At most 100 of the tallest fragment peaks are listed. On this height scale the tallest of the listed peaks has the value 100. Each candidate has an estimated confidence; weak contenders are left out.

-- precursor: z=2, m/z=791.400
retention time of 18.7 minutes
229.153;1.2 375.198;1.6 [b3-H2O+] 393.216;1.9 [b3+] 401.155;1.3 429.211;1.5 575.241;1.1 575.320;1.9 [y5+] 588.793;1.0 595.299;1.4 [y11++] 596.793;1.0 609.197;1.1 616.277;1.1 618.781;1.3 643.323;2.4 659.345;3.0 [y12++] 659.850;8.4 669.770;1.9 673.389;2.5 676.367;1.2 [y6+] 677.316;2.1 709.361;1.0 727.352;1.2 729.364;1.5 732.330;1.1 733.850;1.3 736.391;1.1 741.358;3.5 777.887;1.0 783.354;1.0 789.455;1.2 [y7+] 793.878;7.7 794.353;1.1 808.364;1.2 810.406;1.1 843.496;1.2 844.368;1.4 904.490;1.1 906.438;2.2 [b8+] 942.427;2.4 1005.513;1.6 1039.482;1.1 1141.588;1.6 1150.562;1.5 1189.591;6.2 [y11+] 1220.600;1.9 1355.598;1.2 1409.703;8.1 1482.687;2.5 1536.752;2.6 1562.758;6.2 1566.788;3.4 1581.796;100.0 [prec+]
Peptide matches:
1) YTKPGMDITPTVMK | 0.90
Theoretical neutral mass: 1580.7942 Da; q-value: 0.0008; Source protein: Outer membrane chaperone Skp (OmpH) (Amuc_0405, B2UND1); Termini: one end was not made by the enzyme; Residues whose order the peaks leave open: Y1-T2, P4-D7, P10-K14

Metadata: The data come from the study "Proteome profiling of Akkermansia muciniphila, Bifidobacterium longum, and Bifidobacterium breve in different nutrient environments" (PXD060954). Source species: Akkermansia muciniphila ATCC BAA-835. The sample: strain: ATCC BAA-835; treatment: monoculture; medium: BHI base medium; material: cell pellet; time: 24 h. Protease for the digest: trypsin. Spectra from timsTOF Pro.